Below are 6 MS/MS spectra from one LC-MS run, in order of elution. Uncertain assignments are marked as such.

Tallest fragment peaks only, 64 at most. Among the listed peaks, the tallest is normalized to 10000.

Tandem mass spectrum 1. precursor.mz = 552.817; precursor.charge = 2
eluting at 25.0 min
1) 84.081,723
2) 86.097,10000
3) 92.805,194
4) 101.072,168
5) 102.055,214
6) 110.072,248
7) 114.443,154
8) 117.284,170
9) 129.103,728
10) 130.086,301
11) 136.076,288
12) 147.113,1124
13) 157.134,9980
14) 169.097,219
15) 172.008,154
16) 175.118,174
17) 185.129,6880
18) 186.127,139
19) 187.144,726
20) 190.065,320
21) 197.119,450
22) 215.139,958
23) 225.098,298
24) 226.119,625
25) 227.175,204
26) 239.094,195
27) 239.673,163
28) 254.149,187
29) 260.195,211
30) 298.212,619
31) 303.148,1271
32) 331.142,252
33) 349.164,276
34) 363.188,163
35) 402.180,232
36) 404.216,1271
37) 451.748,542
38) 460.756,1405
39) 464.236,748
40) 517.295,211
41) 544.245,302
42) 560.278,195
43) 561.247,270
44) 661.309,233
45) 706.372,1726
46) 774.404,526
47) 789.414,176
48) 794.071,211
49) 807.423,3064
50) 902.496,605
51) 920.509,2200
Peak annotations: 84.081 is K-NH3 immonium, 86.097 is L/I immonium, 129.103 is y1-H2O, 130.086 is y1-NH3, 147.113 is y1, 157.134 is a2, 185.129 is b2, 187.144 is internal-LT-CO, 215.139 is internal-LT, 227.175 is internal-IL, 298.212 is b3, 363.188 is y3, 404.216 is y7++, 451.748 is y8-H2O++, 460.756 is y8++, 464.236 is y4, 517.295 is y9++, 706.372 is y6, 789.414 is y7-H2O, 807.423 is y7, 902.496 is y8-H2O, 920.509 is y8
Proposed sequence: AILTGK(cam)TTDK
Certainty: 75%

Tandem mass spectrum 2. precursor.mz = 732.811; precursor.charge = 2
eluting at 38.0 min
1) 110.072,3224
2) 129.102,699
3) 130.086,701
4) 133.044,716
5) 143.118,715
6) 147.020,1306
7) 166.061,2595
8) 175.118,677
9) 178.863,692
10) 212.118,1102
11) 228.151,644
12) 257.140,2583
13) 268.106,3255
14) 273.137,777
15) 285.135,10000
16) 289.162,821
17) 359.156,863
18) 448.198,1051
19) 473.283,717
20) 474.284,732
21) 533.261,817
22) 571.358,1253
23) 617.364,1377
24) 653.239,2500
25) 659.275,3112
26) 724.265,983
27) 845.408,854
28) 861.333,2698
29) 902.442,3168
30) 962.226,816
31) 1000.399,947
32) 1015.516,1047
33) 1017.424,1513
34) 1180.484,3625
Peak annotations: 110.072 is H immonium, 129.102 is y1-H2O, 130.086 is y1-NH3, 133.044 is C(cam) immonium, 257.140 is a2, 285.135 is b2, 448.198 is b3, 653.239 is y5, 659.275 is y11++, 861.333 is y7, 1000.399 is y9-NH3, 1017.424 is y9, 1180.484 is y10
Proposed sequence: FHYGVHAC(cam)EGC(cam)K
Certainty: 99%
Elemental formula: C63H89N19O18S2 | Theoretical neutral mass: 1463.6074 Da

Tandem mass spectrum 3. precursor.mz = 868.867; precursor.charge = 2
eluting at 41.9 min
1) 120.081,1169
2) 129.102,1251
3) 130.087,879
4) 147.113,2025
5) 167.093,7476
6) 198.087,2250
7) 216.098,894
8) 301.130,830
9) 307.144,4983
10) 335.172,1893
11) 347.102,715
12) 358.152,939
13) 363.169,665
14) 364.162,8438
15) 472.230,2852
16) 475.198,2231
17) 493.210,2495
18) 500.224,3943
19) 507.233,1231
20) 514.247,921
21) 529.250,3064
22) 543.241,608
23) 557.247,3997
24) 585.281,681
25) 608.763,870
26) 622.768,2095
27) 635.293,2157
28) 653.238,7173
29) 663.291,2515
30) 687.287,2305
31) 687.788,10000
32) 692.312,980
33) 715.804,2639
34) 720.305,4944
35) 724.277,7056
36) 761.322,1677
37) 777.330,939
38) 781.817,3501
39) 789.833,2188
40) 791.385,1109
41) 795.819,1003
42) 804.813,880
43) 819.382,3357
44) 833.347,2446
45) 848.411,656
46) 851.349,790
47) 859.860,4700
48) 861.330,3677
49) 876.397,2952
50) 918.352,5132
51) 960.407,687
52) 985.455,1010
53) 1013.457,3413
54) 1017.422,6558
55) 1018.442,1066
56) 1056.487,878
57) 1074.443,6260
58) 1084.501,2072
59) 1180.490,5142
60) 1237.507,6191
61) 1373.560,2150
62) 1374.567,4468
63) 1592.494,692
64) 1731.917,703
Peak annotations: 120.081 is F immonium, 129.102 is y1-H2O, 130.087 is y1-NH3, 147.113 is y1, 198.087 is b3-H2O, 216.098 is b3, 307.144 is y2, 335.172 is a4, 347.102 is internal-C(cam)EG, 358.152 is internal-H(cam)Y, 363.169 is b4, 364.162 is y3, 475.198 is y4-H2O, 493.210 is y4, 507.233 is b9++, 529.250 is a5, 557.247 is b5, 622.768 is b11++, 653.238 is y5, 687.287 is b12++, 687.788 is y11++, 692.312 is a6, 715.804 is b13++, 720.305 is b6, 724.277 is y6, 761.322 is y12++, 777.330 is b7, 789.833 is y13++, 795.819 is b14++, 833.347 is y14++, 859.860 is parent-H2O++, 861.330 is y7, 876.397 is b8, 960.407 is y8, 1013.457 is b9, 1017.422 is y9, 1084.501 is b10, 1180.490 is y10, 1373.560 is b12, 1374.567 is y11
Proposed sequence: ASGFH(cam)YGVHAC(cam)EGC(cam)K
Certainty: 50%
Other possibilities: ASGFHYGVH(cam)AC(cam)EGC(cam)K (20%)
Positional isomers that this scan does not fully resolve.

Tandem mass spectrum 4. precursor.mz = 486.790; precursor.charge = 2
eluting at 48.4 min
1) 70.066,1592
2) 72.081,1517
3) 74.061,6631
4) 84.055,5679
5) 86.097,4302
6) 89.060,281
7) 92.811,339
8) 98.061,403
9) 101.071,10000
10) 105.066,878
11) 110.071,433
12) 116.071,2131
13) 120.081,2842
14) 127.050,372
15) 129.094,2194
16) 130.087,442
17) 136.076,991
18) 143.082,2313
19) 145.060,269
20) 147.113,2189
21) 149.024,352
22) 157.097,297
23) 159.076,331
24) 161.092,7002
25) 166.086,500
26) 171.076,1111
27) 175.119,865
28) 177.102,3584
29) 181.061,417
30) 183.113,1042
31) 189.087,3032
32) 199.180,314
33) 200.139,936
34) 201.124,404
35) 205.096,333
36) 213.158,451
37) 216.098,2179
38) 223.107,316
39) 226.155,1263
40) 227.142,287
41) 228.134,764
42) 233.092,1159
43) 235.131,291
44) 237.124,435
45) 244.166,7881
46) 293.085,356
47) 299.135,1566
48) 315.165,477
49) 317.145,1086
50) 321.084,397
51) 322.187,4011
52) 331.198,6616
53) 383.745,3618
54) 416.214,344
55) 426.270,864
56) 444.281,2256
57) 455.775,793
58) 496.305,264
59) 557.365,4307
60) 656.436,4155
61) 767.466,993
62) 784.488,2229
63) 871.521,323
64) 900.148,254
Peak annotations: 70.066 is P immonium, 72.081 is V immonium, 74.061 is a1, 86.097 is L/I immonium, 101.071 is Q immonium, 130.087 is y1-NH3, 147.113 is y1, 161.092 is a2, 171.076 is b2-H2O, 183.113 is internal-LS-H2O, 189.087 is b2, 200.139 is internal-QV-CO, 201.124 is internal-LS, 213.158 is internal-VL, 216.098 is internal-SQ, 226.155 is y2-H2O, 227.142 is y2-NH3, 228.134 is internal-QV, 244.166 is y2, 299.135 is b3-H2O, 315.165 is internal-SQV, 317.145 is b3, 331.198 is y3, 383.745 is y7-H2O++, 416.214 is b4, 426.270 is y4-H2O, 444.281 is y4, 557.365 is y5, 656.436 is y6, 767.466 is y7-NH3, 784.488 is y7, 871.521 is y8
Proposed sequence: TSQVLLSPK
Certainty: 99%
Elemental formula: C43H77N11O14 | Theoretical neutral mass: 971.5651 Da

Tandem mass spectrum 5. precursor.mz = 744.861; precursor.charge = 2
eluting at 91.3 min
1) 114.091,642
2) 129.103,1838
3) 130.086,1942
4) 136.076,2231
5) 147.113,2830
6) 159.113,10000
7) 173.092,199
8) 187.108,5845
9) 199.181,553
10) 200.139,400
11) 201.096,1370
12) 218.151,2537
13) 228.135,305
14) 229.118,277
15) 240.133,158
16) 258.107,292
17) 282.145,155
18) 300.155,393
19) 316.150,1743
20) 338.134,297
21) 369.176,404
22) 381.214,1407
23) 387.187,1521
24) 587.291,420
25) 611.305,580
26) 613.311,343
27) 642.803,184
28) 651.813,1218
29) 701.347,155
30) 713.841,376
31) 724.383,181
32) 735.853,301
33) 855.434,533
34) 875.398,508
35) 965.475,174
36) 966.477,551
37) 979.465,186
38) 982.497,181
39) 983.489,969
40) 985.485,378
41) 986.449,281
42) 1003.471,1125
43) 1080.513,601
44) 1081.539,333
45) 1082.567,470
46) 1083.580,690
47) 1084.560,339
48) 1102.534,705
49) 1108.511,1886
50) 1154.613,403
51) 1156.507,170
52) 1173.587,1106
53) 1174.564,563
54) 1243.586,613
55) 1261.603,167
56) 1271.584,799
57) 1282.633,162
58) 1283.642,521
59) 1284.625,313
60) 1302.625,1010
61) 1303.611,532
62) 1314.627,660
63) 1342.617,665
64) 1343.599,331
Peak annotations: 129.103 is y1-H2O, 130.086 is y1-NH3, 136.076 is Y immonium, 147.113 is y1, 159.113 is a2, 187.108 is b2, 200.139 is y2-H2O, 218.151 is y2, 228.135 is internal-VQ, 229.118 is internal-VE, 282.145 is internal-VEA-H2O, 300.155 is internal-VEA, 316.150 is b3, 369.176 is b4-H2O, 381.214 is y3, 387.187 is b4, 587.291 is y10++, 611.305 is y5, 642.803 is y11-H2O++, 651.813 is y11++, 701.347 is y12++, 724.383 is y6, 735.853 is parent-H2O++, 979.465 is b9, 986.449 is y8-NH3, 1003.471 is y8, 1080.513 is a10, 1102.534 is y9, 1108.511 is b10, 1173.587 is y10, 1243.586 is a11, 1271.584 is b11, 1284.625 is y11-H2O, 1302.625 is y11, 1314.627 is a12, 1342.617 is b12
Proposed sequence: SVEAVQEITEYAK + a sodium ion in place of a proton (+21.982 Da) (site open)
Certainty: 90%
Protein match: Peroxisome proliferator-activated receptor gamma (PPARG, P37231) | Species: Homo sapiens

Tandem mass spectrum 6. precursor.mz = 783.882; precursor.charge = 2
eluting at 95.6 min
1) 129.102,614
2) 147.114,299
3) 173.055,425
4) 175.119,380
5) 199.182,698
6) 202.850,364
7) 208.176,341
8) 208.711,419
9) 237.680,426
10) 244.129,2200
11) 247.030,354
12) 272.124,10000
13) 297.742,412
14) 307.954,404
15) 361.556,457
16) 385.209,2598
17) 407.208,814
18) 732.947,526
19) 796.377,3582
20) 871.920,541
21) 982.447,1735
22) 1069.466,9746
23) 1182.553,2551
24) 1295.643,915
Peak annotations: 173.055 is b2, 175.119 is y1, 244.129 is a3, 272.124 is b3, 385.209 is b4, 407.208 is y3, 796.377 is y7, 982.447 is y8, 1069.466 is y9, 1182.553 is y10, 1295.643 is y11
Proposed sequence: DGVLISE(cam)GQGFMTR
Certainty: 75%

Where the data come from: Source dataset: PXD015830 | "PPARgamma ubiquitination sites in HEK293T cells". Source species: Homo sapiens. The study examines how the aryl hydrocarbon receptor acts as substrate receptor of the CUL4B E3 ubiquitin ligase to target PPARgamma for degradation. Gel bands of PPARgamma from HEK293T cells were analysed by LC-MS/MS to map its ubiquitination sites. The sample was digested using trypsin. Note that the instrument was Q Exactive.